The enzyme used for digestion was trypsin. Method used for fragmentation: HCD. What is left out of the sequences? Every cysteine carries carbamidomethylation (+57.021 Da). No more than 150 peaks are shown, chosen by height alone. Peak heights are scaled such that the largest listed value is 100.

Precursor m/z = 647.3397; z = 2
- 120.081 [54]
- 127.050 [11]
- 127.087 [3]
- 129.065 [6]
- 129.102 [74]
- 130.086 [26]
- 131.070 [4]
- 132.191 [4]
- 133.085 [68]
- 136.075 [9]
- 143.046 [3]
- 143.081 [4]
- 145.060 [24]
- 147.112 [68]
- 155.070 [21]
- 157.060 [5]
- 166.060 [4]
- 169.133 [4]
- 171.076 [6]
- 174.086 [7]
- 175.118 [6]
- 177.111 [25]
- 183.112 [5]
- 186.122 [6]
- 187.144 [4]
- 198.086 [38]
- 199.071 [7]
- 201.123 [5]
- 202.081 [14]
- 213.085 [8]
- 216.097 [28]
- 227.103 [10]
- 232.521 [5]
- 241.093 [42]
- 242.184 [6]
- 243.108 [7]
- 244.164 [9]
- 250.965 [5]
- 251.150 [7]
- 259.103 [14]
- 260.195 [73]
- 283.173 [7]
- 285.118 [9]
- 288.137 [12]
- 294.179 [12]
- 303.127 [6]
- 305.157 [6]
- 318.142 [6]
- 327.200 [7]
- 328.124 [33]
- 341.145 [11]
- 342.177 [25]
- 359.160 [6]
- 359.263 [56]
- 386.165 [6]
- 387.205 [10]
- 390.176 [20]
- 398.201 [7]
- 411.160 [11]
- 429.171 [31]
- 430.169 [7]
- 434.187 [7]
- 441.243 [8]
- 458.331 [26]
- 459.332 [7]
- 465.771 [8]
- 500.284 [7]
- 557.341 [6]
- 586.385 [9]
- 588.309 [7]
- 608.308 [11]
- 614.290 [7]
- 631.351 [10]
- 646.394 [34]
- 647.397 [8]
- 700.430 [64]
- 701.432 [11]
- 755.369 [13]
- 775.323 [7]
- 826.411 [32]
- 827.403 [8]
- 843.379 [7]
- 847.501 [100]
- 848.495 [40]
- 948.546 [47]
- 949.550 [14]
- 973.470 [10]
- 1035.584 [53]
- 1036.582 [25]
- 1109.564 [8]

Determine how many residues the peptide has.
It contains 11 residues.

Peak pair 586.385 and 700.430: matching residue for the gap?
The residue matching the gap of 114.045 is asparagine (N), residue mass 114.043.

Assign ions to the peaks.
147.112,y_1
260.195,y_2
359.263,y_3
458.331,y_4
586.385,y_5
700.430,y_6
847.501,y_7
948.546,y_8
1035.584,y_9
145.060,b_1
259.103,b_2
129.102,y_1-H2O
130.086,y_1-NH3
242.184,y_2-H2O
465.771,y_8-H2O++
241.093,b_2-H2O
328.124,b_3-H2O
429.171,b_4-H2O
318.142,a_3
174.086,int. NS-CO
202.081,int. NS
243.108,int. NQ
285.118,int. NST-H2O
303.127,int. NST
327.200,int. QVV
342.177,int. NQV
390.176,int. FNQ
441.243,int. NQVV
120.081,immonium F
459.332,y_4 iso1
701.432,y_6 iso1
949.550,y_8 iso1
1036.582,y_9 iso1

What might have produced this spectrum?
(+43.01)-TNSTFNQVVLK, probability 0.99

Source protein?
Large ribosomal subunit protein eL18 (RPL18, Q07020), residues 39 to 49.

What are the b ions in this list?
b1 and b2.